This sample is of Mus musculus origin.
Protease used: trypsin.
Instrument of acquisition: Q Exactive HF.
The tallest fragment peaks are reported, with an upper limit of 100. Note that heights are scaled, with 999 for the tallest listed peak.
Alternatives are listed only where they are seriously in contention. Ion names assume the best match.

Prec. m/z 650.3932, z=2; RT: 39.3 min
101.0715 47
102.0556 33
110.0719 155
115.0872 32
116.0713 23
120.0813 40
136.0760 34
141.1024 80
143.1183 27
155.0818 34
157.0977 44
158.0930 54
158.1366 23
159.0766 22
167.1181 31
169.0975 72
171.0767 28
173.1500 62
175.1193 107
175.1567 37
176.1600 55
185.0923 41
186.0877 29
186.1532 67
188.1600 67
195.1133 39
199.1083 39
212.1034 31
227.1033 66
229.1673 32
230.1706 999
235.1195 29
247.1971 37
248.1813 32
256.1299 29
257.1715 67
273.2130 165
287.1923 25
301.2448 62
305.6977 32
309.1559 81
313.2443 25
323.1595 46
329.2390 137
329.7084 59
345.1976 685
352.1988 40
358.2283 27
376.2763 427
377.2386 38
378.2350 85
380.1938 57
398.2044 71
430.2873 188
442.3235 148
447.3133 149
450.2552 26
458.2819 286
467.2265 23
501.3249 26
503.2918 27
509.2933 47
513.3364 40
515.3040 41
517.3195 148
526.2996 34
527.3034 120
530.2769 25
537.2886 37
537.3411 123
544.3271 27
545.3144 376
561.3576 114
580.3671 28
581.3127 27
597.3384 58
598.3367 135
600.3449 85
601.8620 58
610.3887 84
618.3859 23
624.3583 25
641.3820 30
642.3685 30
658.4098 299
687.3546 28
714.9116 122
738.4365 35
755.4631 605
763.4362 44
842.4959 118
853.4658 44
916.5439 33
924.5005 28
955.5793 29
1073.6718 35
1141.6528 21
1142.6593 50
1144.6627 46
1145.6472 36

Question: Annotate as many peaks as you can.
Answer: 376.2763 y1 +K[TMT6plex], 447.3133 y2 +A, 561.3576 y3 +N, 658.4098 y4 +P, 329.7084 y4++, 755.4631 y5 +P, 378.2350 y5++, 842.4959 y6 +S, 955.5793 y7 +L, 345.1976 b1 +[TMT6plex]-D, 458.2819 b2 +L, 545.3144 b3 +S, 642.3685 b4 +P, 853.4658 b6 +PN, 924.5005 b7 +A, 544.3271 y3-NH3, 738.4365 y5-NH3, 527.3034 b3-H2O, 624.3583 b4-H2O, 430.2873 a2, 517.3195 a3, 641.3820 prec-H2O++, 157.0977 internal SP-CO, 158.0930 internal NA-CO, 167.1181 internal PP-CO, 185.0923 internal SP, 186.0877 internal NA, 195.1133 internal PP, 212.1034 internal PN, 309.1559 internal PPN, 380.1938 internal PPNA, 230.1706 tag ion

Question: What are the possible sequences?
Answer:
1. [TMT6plex]-DLSPPNAK[TMT6plex] 99%

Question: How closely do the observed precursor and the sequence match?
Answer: Calc. m/z 650.3873, error +9.1 ppm.

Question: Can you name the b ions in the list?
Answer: b1, b2, b3, b4, b6 and b7.

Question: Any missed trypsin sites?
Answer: Count: 0.

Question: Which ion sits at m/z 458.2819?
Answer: The m/z 458.2819 peak is b2, meaning the first 2 residues (DL), charge 1+.